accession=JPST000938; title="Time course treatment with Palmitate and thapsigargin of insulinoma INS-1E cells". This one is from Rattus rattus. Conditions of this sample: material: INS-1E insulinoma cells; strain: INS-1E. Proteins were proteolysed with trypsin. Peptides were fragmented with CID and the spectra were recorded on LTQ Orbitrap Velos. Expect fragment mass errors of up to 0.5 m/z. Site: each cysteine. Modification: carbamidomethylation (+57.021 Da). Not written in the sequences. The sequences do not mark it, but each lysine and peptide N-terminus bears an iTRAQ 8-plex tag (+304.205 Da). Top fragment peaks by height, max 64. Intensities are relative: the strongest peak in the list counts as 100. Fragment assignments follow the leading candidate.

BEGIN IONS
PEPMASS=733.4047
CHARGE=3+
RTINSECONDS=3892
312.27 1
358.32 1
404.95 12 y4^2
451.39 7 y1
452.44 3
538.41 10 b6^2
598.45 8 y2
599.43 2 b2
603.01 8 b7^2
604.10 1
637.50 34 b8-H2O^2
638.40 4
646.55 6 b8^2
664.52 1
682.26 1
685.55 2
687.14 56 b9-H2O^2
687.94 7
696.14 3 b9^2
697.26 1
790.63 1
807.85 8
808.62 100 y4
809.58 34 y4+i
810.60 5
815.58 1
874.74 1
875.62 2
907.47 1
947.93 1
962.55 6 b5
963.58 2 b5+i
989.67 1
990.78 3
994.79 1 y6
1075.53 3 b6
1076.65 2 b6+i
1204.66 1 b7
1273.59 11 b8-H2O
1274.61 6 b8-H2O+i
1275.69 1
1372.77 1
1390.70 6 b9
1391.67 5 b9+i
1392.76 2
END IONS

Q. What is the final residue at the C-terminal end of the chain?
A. Lysine, written K.

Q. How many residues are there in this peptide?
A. Residue count: 13.

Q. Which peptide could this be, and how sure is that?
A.
1) M[+15.9949]FESFIESVPLFK - very strong

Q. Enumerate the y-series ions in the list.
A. y1, y2, y4 and y6.

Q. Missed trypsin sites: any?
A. No missed sites.

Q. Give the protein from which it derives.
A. cAMP-dependent protein kinase type II-alpha regulatory subunit (Prkar2a, P12368, Rattus norvegicus), residues 248 to 260.

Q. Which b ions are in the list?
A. b2, b5, b6, b7, b8 and b9.